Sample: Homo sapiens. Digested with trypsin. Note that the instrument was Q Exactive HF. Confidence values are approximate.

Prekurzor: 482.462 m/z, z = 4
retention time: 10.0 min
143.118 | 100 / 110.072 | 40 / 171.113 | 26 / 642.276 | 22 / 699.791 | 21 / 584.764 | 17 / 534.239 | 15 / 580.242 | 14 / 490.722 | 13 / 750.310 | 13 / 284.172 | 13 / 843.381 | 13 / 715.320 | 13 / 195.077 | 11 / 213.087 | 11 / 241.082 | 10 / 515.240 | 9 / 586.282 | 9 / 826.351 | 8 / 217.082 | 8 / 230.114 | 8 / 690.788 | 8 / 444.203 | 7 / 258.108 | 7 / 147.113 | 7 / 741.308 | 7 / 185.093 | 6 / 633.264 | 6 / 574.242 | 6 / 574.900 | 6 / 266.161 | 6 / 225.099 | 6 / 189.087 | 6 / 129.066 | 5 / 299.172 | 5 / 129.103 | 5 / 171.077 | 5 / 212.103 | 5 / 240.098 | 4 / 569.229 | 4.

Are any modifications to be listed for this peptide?
Yes, report carbamidomethylation on C15.

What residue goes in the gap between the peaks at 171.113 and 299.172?
Measured gap 128.059 versus residue mass 128.059: a match to glutamine (Q).

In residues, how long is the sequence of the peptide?
Peptide length = 17 residues.

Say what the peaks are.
[(110.07, "Imm-H"), (129.10, "y1-H2O"), (143.12, "a2"), (147.11, "y1"), (171.08, "int(TS-H2O)"), (171.11, "b2"), (189.09, "int(TS)"), (217.08, "int(TD)"), (225.10, "int(SH)"), (230.11, "int(QE-CO)"), (240.10, "int(QE-H2O)"), (258.11, "int(QE)"), (266.16, "y2-H2O"), (284.17, "y2"), (299.17, "b3"), (444.20, "y3"), (490.72, "y8++"), (515.24, "y4"), (534.24, "y9++"), (584.76, "y10++"), (586.28, "y5"), (642.28, "y11++"), (690.79, "y12-H2O++"), (699.79, "y12++"), (715.32, "y6"), (741.31, "b7-H2O"), (750.31, "y13++"), (826.35, "y7-NH3"), (843.38, "y7")]

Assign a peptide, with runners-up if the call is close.
AVQETDDTSHQEAAC(+57.02)HK
Confidence: very strong
Next best: none found